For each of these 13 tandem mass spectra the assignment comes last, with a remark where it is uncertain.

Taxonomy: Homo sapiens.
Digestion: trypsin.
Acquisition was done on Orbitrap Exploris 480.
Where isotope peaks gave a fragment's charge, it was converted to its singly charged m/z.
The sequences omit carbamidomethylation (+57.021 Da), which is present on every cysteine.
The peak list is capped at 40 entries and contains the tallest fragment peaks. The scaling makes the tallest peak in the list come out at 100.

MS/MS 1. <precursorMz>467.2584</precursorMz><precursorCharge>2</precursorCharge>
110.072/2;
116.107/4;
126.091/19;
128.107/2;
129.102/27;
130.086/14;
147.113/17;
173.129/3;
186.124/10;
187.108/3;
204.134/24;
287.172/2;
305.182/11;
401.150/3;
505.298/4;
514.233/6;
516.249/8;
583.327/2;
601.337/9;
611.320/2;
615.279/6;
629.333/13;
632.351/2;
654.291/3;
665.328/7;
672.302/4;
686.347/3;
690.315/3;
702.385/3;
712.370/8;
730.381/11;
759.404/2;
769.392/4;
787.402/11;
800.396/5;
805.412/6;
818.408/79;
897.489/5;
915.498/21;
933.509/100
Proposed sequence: [Delta:H(2)C(2)]-EMKTITGK - likely, 75%; else none of these - unlikely, 25%
Labelled peaks: 129.102 [y1-H2O]; 130.086 [y1-NH3]; 147.113 [y1]; 186.124 [y2-H2O]; 187.108 [y2-NH3]; 204.134 [y2]; 287.172 [y3-H2O]; 305.182 [y3]; 516.249 [b4]; 601.337 [a5]; 611.320 [b5-H2O]; 629.333 [b5]; 702.385 [a6]; 712.370 [b6-H2O]; 730.381 [b6]; 759.404 [a7]; 769.392 [b7-H2O]; 787.402 [b7]; 933.509 [prec]

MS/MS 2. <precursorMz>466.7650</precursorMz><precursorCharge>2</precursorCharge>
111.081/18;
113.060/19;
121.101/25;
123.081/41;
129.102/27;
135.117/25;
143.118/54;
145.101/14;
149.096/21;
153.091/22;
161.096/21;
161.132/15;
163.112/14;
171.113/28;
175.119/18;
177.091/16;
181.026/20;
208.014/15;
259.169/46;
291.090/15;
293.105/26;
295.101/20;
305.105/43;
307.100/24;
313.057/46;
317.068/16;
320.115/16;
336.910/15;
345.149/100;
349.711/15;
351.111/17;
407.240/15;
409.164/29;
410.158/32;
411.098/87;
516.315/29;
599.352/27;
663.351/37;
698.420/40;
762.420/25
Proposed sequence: AVVM[Oxidation]DLLR - likely, 75%; else none of these - unlikely, 25%
Labelled peaks: 143.118 [a2]; 171.113 [b2]; 175.119 [y1]; 516.315 [y4]; 599.352 [y5-CH4SO]; 663.351 [y5]; 698.420 [y6-CH4SO]; 762.420 [y6]

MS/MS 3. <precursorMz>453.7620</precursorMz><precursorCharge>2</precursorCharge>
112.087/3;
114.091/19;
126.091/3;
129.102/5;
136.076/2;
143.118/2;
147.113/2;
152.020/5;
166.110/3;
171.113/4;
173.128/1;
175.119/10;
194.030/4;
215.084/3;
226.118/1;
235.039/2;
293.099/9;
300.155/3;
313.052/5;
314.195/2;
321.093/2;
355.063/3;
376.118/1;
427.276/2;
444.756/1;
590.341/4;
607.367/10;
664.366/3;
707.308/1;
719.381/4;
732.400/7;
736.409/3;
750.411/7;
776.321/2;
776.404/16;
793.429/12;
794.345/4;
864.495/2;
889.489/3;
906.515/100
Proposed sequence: LGEYIRR - confident, 98%
Chemical formula: C40H67N13O11; Precursor mass error: +1.3 ppm; Cleavage: one end was not made by the enzyme
Labelled peaks: 112.087 [immonium R-NH3]; 136.076 [immonium Y]; 143.118 [a2]; 171.113 [b2]; 175.119 [y1]; 300.155 [b3]; 314.195 [y2-NH3]; 427.276 [y3-NH3]; 444.756 [prec-H2O++]; 590.341 [y4-NH3]; 607.367 [y4]; 719.381 [y5-NH3]; 732.400 [b6]; 736.409 [y5]; 776.404 [y6-NH3]; 793.429 [y6]; 906.515 [prec]

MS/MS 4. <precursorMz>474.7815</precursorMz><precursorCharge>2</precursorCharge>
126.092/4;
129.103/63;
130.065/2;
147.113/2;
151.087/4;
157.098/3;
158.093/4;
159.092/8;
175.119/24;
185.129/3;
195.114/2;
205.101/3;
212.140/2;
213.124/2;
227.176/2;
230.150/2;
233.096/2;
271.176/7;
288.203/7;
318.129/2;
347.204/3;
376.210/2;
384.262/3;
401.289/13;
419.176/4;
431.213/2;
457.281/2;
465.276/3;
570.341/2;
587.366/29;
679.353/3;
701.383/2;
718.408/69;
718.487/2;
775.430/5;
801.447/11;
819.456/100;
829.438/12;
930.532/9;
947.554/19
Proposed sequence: KTMAKVNR picked at isotope +1 - unlikely, 30%; else none of these - likely, 70%
Labelled peaks: 158.093 [y1-NH3]; 175.119 [y1]; 205.101 [int. TM-CO]; 212.140 [b2-H2O]; 213.124 [b2-NH3]; 230.150 [b2]; 233.096 [int. TM]; 465.276 [prec-H2O++]; 570.341 [y5-NH3]; 587.366 [y5]; 701.383 [y6-NH3]; 718.408 [y6]; 801.447 [y7-H2O]; 819.456 [y7]; 947.554 [prec]

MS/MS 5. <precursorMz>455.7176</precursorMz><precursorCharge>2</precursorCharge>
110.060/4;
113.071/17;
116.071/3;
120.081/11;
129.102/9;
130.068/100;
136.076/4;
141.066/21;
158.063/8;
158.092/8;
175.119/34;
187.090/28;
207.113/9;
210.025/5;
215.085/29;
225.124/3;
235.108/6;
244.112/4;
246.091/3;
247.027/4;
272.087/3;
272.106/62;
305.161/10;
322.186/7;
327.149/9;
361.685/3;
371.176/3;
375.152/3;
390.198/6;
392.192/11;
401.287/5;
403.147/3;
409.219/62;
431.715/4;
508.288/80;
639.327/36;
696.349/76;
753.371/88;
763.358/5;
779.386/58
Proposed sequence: [Delta:H(2)C(2)]-MGGMVSFR - probable, 90%
Precursor mass error: +0.6 ppm
Labelled peaks: 120.081 [immonium F]; 130.068 [a1]; 158.063 [b1]; 158.092 [y1-NH3]; 175.119 [y1]; 187.090 [a2]; 207.113 [int. SF-CO]; 215.085 [b2]; 235.108 [int. SF]; 244.112 [a3]; 246.091 [int. GGM]; 272.106 [b3]; 305.161 [y2-NH3]; 322.186 [y2]; 375.152 [a4]; 392.192 [y3-NH3]; 403.147 [b4]; 409.219 [y3]; 508.288 [y4]; 639.327 [y5]; 696.349 [y6]; 753.371 [y7]

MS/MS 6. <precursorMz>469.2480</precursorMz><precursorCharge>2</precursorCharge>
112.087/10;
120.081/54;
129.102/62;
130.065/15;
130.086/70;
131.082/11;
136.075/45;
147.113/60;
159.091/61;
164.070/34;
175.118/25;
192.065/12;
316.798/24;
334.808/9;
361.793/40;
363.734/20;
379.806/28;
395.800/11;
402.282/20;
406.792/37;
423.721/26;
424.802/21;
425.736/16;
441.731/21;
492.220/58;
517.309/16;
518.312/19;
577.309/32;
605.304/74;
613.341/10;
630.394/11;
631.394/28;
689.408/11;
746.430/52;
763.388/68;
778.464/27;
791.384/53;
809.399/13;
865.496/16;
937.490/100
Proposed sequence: [Formyl]-YGSRLWK - probable, 90%
Chemical formula: C44H64N12O11; Precursor mass error: -0.3 ppm
Labelled peaks: 112.087 [immonium R-NH3]; 129.102 [y1-H2O]; 130.086 [y1-NH3]; 136.075 [immonium Y]; 147.113 [y1]; 159.091 [immonium W]; 164.070 [a1]; 192.065 [b1]; 492.220 [b4]; 577.309 [a5]; 605.304 [b5]; 689.408 [y5]; 746.430 [y6]; 763.388 [a6]; 791.384 [b6]; 937.490 [prec]

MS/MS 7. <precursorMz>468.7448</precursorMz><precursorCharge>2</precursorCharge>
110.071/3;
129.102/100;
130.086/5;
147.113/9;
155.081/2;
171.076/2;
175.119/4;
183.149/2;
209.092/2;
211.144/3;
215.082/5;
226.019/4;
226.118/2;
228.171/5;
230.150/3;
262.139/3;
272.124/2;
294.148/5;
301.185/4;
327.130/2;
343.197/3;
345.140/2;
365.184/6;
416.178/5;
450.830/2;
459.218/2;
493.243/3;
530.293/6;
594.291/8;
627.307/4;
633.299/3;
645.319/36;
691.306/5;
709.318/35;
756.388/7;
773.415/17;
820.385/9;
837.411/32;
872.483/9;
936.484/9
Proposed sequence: VKDTQAM[Oxidation]K - confident, 99%
Chemical formula: C38H69N11O14S; Precursor mass error: +0.5 ppm; Cleavage: one end was not made by the enzyme
Labelled peaks: 129.102 [y1-H2O]; 130.086 [y1-NH3]; 147.113 [y1]; 211.144 [b2-NH3]; 228.171 [b2]; 230.150 [y2-CH4SO]; 294.148 [y2]; 301.185 [y3-CH4SO]; 327.130 [int. DTQ-H2O]; 343.197 [b3]; 345.140 [int. DTQ]; 365.184 [y3]; 416.178 [int. DTQA]; 493.243 [y4]; 530.293 [y5-CH4SO]; 594.291 [y5]; 645.319 [y6-CH4SO]; 691.306 [y6-H2O]; 709.318 [y6]; 773.415 [y7-CH4SO]; 820.385 [y7-NH3]; 837.411 [y7]; 936.484 [prec]

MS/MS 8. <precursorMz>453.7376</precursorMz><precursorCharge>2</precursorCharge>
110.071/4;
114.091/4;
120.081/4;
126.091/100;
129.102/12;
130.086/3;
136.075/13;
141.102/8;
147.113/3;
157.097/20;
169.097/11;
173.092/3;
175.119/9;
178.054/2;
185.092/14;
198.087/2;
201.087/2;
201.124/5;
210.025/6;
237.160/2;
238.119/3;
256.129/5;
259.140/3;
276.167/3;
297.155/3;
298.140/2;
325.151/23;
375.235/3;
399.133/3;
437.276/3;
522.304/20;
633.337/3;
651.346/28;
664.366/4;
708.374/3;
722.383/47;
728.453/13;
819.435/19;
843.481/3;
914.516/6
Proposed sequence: SPAEFVTR - confident, 99%
Chemical formula: C40H63N11O13; Precursor mass error: -0.0 ppm; Cleavage: one end was not made by the enzyme
Labelled peaks: 120.081 [immonium F]; 141.102 [int. PA-CO]; 157.097 [a2]; 169.097 [int. PA]; 173.092 [int. AE-CO]; 175.119 [y1]; 185.092 [b2]; 201.087 [int. AE]; 201.124 [int. VT]; 238.119 [b3-H2O]; 256.129 [b3]; 259.140 [y2-NH3]; 276.167 [y2]; 298.140 [int. PAE]; 375.235 [y3]; 522.304 [y4]; 633.337 [y5-H2O]; 651.346 [y5]; 722.383 [y6]; 819.435 [y7]

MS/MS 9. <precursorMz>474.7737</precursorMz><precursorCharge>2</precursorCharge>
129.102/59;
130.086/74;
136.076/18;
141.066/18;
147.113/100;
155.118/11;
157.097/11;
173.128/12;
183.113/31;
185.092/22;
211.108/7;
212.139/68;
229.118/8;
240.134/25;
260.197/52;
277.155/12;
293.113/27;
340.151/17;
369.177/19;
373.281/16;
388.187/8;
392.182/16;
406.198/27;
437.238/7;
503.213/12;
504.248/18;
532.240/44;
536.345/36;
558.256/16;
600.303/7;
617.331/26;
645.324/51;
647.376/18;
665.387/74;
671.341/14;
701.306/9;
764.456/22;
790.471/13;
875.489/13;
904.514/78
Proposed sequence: T[Dehydrated]TVEYLIK - possible, 45%; else TT[Dehydrated]VEYLIK - possible, 45%
The doubt is over which residue is modified.
Labelled peaks, assuming the first: 129.102 [y1-H2O]; 130.086 [y1-NH3]; 136.076 [immonium Y]; 147.113 [y1]; 157.097 [a2]; 185.092 [b2]; 211.108 [int. VE-H2O]; 229.118 [int. VE]; 260.197 [y2]; 277.155 [int. YL]; 293.113 [int. EY]; 373.281 [y3]; 388.187 [int. EYL-H2O]; 392.182 [int. VEY]; 406.198 [int. EYL]; 536.345 [y4]; 558.256 [b5-H2O]; 647.376 [y5-H2O]; 665.387 [y5]; 671.341 [b6-H2O]; 764.456 [y6]

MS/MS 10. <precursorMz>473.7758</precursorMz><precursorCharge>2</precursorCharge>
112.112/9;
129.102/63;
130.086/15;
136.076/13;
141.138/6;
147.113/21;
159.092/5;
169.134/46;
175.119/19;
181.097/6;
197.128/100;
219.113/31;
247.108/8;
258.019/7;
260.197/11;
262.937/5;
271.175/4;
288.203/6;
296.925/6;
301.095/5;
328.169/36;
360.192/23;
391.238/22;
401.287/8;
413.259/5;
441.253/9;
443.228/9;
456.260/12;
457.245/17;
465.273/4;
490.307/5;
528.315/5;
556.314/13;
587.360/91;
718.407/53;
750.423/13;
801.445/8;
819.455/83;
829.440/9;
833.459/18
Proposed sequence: [Delta:H(2)C(2)]-IGYPVMIK - likely, 75%; else none of these - unlikely, 25%
Labelled peaks: 112.112 [a1]; 129.102 [y1-H2O]; 130.086 [y1-NH3]; 136.076 [immonium Y]; 147.113 [y1]; 169.134 [a2]; 197.128 [b2]; 260.197 [y2]; 328.169 [int. PVM]; 360.192 [b3]; 391.238 [y3]; 441.253 [int. PVMI]; 457.245 [b4]; 490.307 [y4]; 528.315 [a5]; 556.314 [b5]; 587.360 [y5]; 750.423 [y6]

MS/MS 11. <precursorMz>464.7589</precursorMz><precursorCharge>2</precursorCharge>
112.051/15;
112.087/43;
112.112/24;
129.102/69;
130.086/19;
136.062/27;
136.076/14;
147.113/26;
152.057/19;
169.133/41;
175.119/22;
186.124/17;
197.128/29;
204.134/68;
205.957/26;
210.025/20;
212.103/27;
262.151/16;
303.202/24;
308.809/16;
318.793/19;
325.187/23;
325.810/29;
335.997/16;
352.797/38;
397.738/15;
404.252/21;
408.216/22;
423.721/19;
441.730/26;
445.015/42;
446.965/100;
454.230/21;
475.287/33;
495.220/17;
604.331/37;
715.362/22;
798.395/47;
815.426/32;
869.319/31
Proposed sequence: unidentified

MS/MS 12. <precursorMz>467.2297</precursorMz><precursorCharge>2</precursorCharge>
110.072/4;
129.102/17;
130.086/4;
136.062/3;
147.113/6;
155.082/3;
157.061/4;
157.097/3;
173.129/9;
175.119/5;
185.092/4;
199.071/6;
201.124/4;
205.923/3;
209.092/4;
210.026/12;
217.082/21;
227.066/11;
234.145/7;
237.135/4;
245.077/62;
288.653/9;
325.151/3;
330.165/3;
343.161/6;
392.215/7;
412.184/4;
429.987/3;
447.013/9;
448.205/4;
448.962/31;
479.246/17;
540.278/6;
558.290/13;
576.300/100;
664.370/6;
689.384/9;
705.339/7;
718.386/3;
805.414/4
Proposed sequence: [Acetyl]-SDIPSGTSK - probable, 85%; else none of these - unlikely, 15%
Chemical formula: C38H64N10O17; Precursor mass error: -0.3 ppm
Labelled peaks: 129.102 [y1-H2O]; 130.086 [y1-NH3]; 147.113 [y1]; 157.097 [int. PS-CO]; 185.092 [int. PS]; 217.082 [a2]; 227.066 [b2-H2O]; 234.145 [y2]; 245.077 [b2]; 288.653 [y6++]; 330.165 [a3]; 343.161 [int. PSGT]; 392.215 [y4]; 479.246 [y5]; 558.290 [y6-H2O]; 576.300 [y6]; 689.384 [y7]

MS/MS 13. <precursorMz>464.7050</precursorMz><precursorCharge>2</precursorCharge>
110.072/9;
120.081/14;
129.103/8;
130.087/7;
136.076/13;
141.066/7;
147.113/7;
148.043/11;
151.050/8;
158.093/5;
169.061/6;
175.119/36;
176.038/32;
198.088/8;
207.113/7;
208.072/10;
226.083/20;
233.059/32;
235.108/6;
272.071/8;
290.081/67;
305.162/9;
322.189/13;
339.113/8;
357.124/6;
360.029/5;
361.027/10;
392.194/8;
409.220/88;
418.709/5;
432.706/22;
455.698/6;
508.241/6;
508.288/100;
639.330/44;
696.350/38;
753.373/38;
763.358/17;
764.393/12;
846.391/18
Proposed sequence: [Formyl]-M[Oxidation]GGMVSFR - probable, 90%
Chemical formula: C38H61N11O12S2; Precursor mass error: +1.3 ppm
Labelled peaks: 120.081 [immonium F]; 148.043 [a1]; 158.093 [y1-NH3]; 169.061 [b2-CH4SO]; 175.119 [y1]; 176.038 [b1]; 207.113 [int. SF-CO]; 226.083 [b3-CH4SO]; 233.059 [b2]; 235.108 [int. SF]; 272.071 [b3-H2O]; 290.081 [b3]; 305.162 [y2-NH3]; 322.189 [y2]; 357.124 [b4-CH4SO]; 392.194 [y3-NH3]; 409.220 [y3]; 432.706 [prec-CH4SO++]; 455.698 [prec-H2O++]; 508.288 [y4]; 639.330 [y5]; 696.350 [y6]; 753.373 [y7]